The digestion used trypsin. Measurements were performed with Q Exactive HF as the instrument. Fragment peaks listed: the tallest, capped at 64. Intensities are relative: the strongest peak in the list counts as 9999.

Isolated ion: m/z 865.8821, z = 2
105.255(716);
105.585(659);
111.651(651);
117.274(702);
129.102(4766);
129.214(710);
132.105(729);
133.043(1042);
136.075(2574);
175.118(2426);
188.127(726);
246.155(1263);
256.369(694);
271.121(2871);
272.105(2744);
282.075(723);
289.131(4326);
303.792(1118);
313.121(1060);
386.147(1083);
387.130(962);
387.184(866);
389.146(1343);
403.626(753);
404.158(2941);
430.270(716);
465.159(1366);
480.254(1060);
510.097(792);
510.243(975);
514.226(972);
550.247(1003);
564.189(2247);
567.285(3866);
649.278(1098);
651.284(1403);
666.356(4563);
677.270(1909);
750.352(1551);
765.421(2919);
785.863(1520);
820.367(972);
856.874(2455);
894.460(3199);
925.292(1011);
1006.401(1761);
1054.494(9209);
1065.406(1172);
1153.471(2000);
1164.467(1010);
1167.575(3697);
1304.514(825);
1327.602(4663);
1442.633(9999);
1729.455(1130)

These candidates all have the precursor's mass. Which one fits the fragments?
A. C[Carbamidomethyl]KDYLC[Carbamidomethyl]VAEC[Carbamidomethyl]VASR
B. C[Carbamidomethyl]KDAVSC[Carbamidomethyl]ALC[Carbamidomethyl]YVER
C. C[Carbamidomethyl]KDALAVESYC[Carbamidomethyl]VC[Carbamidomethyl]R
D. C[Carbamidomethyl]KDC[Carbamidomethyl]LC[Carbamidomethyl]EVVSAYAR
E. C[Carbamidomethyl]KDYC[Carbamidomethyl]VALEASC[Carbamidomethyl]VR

D - C[Carbamidomethyl]KDC[Carbamidomethyl]LC[Carbamidomethyl]EVVSAYAR. Matched b and y ions: 6 for A, 6 for B, 7 for C, 17 for D and 7 for E.

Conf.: very likely, 90%
Fragment ions: a1 at 133.043; immonium Y at 136.075; y1 at 175.118; y2 at 246.155; b2-H2O at 271.121; b2-NH3 at 272.105; b2 at 289.131; b3-H2O at 386.147; b3-NH3 at 387.130; internal DC[Carbamidomethyl]L at 389.146; b3 at 404.158; y4 at 480.254; b4 at 564.189; y5 at 567.285; a5 at 649.278; y6 at 666.356; b5 at 677.270; y7 at 765.421; y13^2+ at 785.863; p-H2O^2+ at 856.874; y8 at 894.460; y9 at 1054.494; b8 at 1065.406; y10 at 1167.575; y11 at 1327.602; y12 at 1442.633